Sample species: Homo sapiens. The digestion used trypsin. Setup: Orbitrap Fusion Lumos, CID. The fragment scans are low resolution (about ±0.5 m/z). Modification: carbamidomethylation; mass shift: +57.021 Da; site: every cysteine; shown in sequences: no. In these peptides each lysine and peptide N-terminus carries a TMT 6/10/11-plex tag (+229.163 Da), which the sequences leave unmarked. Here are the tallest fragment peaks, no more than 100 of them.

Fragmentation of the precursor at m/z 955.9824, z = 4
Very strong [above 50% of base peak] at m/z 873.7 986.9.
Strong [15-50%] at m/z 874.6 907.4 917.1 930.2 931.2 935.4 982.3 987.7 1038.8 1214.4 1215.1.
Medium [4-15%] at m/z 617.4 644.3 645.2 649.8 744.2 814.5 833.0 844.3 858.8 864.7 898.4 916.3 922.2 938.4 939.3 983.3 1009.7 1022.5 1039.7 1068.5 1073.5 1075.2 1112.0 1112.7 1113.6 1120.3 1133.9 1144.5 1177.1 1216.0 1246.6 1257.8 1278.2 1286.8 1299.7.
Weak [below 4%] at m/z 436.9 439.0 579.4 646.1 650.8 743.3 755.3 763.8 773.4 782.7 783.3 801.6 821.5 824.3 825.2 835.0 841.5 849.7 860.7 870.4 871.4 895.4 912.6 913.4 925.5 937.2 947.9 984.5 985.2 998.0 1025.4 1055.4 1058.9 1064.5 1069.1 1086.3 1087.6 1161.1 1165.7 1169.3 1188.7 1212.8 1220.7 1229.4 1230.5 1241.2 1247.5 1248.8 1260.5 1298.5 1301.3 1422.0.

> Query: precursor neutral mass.
3819.900 Da = 4 × (m/z − 1.00728).

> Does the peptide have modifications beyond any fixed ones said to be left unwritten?
Nope.

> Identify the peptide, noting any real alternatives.
EGDIPEIEWWDSYIIPNGFDLTEENPKR (0.99)

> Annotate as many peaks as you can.
- y13++, 873.7
- y15++, 986.9
- y14++, 930.2
- b15++, 1038.8
- b14++, 982.3
- b8, 1112.7
- b4, 644.3
- b8 isotope, 1113.6
- b9, 1298.5
- b6, 870.4

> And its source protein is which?
U4/U6 small nuclear ribonucleoprotein Prp3 (PRPF3, O43395), residues 381 to 408.

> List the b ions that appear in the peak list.
b4, b6, b8, b9, b14 and b15.

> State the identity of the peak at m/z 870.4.
The identity of the m/z 870.4 peak is b6: the first 6 residues (EGDIPE), charge 1+.